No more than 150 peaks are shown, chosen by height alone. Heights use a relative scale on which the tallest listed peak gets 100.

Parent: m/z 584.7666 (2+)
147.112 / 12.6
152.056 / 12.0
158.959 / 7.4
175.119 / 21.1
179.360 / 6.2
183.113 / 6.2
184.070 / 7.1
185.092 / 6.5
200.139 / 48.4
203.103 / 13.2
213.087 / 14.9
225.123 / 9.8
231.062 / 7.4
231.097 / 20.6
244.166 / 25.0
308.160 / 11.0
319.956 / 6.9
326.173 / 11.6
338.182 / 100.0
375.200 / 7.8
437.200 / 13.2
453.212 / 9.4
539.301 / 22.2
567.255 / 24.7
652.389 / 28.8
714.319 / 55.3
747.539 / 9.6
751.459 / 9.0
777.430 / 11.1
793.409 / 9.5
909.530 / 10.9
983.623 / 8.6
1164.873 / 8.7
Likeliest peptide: [Gln->pyro-Glu]-QLTEFNDYR
Est. probability: 0.99
Modifications: cyclisation to pyroglutamate on the N-terminus
Chemical formula: C52H73N13O18
Theoretical neutral mass: 1167.5197 Da
Backbone bonds with an ion: 7 of 8
Organism: Caenorhabditis elegans
Measured neutral mass: 1167.519 Da
Order taken from the database: Q1-L2
Fragment ions:
mz,ion
338.18,y2
714.32,y5
567.26,y4
175.12,y1
231.10,int(TE)
213.09,int(TE-H2O)
203.10,int(TE-CO)
437.20,b4-H2O
326.17,b3
308.16,b3-H2O
225.12,b2
453.21,y3

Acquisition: The sample material stems from Caenorhabditis elegans. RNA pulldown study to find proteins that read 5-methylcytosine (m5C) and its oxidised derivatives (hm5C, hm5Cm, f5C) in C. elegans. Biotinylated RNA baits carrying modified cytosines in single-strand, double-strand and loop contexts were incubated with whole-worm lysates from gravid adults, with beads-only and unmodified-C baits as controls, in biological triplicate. Conditions of this sample: material: whole worm lysate, RNA bait pulldown; time: gravid adult; medium: NGM plates with E. coli HB101. The proteins had been digested by trypsin. Acquired on Q Exactive. These are deconvoluted peaks, so an ion of higher charge, the precursor included, can appear at its 1+ m/z.